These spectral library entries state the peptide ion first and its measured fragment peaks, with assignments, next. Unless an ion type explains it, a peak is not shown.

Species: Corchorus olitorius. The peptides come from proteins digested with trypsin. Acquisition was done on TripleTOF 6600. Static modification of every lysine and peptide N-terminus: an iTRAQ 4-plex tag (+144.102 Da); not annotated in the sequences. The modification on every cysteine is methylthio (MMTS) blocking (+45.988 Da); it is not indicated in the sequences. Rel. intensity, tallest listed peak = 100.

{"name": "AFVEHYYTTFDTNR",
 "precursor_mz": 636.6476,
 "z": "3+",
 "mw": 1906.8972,
 "ms2": {"110.071": [100, "Imm-H"], "120.084": [20, "Imm-F"], "136.077": [71, "Imm-Y"], "158.092": [16, "y1-NH3"], "175.119": [12, "y1"], "363.210": [32, "b2"], "364.700": [16, "b5²⁺"], "390.215": [12, "y3"], "591.328": [84, "b4"], "854.408": [18, "y7"], "1017.450": [11, "y8"]}}
Assignment confidence: 90%

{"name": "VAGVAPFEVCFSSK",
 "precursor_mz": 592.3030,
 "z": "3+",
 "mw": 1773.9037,
 "ms2": {"120.078": [12, "Imm-F"], "291.214": [23, "y1"], "372.232": [32, "b3"], "374.168": [24, "int(PFE)"], "471.305": [32, "b4"], "542.346": [100, "b5"], "612.343": [16, "y4"], "786.462": [4, "b7"], "887.507": [4, "a8"], "915.493": [6, "b8"]}}
Assignment confidence: 90%

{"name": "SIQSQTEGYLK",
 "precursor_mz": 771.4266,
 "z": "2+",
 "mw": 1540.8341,
 "ms2": {"232.142": [100, "b1"], "291.212": [84, "y1"], "345.227": [23, "b2"], "404.294": [20, "y2"], "542.295": [32, "b4-H2O"], "688.372": [23, "b5"], "762.910": [15, "precursor-NH3²⁺"], "854.477": [23, "y6"], "918.477": [23, "b7"], "982.544": [8, "y7"], "1180.585": [31, "y9-NH3"], "1197.641": [15, "y9"]}}
Assignment confidence: 99%